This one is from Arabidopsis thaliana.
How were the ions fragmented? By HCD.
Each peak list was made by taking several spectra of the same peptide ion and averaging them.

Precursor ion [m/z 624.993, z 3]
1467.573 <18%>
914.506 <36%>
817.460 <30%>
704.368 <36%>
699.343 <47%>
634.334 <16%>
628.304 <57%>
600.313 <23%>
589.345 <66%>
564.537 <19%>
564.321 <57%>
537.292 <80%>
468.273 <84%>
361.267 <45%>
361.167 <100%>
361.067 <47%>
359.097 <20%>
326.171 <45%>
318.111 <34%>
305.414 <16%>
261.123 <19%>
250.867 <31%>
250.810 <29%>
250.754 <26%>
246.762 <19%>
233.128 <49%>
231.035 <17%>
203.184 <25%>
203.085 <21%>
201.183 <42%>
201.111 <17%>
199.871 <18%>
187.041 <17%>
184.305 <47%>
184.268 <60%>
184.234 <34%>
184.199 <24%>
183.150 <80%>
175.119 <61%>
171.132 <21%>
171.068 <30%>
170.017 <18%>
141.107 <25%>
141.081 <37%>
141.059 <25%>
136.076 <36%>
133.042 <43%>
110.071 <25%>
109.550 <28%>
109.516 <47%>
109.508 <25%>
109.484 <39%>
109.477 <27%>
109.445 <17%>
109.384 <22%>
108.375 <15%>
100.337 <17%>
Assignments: 175.119 (y1 +R), 589.345 (y5), 704.368 (y6 +D), 817.460 (y7 +I), 914.506 (y8 +P), 468.273 (b1 +(itraq8)-Y), 628.304 (b2 +C(cam)), 699.343 (b3 +A), 600.313 (a2), 318.111 (int DMA), 326.171 (int PID), 133.042 (imm. C(cam)), 136.076 (imm. Y)
Matches:
#1 (itraq8)-YC(cam)APYPIDMAIVR: 99%
Formula: C78[13C]7H133N20[15N]O22S2; Source protein: Protein LURP-one-related 15 (At5g01750, Q9LZX1); Position in protein: 32-44; Protein's organism: Arabidopsis thaliana; Stretches of unproven order: P4-Y5, M9-V12